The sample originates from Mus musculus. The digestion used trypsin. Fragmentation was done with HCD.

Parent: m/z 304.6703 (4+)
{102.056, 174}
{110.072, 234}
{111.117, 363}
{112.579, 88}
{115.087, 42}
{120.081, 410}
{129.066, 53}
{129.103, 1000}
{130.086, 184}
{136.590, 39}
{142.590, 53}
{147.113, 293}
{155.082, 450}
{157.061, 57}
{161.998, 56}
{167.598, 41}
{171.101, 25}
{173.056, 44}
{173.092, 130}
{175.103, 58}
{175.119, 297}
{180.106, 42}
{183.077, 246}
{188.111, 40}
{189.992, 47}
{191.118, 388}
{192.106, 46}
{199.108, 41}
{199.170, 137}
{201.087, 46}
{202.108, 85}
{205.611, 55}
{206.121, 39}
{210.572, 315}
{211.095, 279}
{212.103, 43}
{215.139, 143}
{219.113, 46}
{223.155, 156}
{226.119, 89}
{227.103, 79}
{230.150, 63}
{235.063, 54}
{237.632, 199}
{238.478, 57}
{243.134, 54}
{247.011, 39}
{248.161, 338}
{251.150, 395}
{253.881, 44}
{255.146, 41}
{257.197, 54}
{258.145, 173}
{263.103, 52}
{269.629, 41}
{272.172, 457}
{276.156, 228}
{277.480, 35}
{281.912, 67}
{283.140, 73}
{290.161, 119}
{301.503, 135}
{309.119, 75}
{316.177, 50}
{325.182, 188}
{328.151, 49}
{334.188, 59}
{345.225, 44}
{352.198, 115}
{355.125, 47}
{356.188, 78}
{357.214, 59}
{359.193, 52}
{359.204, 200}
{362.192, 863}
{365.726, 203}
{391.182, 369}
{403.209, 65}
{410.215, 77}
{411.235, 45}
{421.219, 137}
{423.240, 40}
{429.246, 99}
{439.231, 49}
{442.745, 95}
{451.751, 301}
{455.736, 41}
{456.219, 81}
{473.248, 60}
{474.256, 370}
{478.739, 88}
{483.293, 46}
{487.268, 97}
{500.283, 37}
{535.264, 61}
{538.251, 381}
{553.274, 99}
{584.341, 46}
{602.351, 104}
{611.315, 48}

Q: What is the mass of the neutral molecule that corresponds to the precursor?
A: 1214.652 Da [(m/z − 1.00728) × 4].

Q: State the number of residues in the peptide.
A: It contains 11 residues.

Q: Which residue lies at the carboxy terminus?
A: Residue: lysine (K).

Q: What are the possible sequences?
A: LEAGDKKPETK (99%)

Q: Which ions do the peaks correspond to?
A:
147.113 y(1)
248.161 y(2)
474.256 y(4)
237.632 y(4)++
602.351 y(5)
365.726 y(6)++
423.240 y(7)++
451.751 y(8)++
301.503 y(8)+++
487.268 y(9)++
325.182 y(9)+++
243.134 b(2)
129.103 y(1)-H2O
130.086 y(1)-NH3
230.150 y(2)-H2O
359.193 y(3)-H2O
584.341 y(5)-H2O
357.214 y(6)-NH3++
442.745 y(8)-H2O++
215.139 a(2)
328.151 int. PET
429.246 int. GDKK
483.293 int. KKPE
102.056 imm(E)

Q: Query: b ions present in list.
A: b2.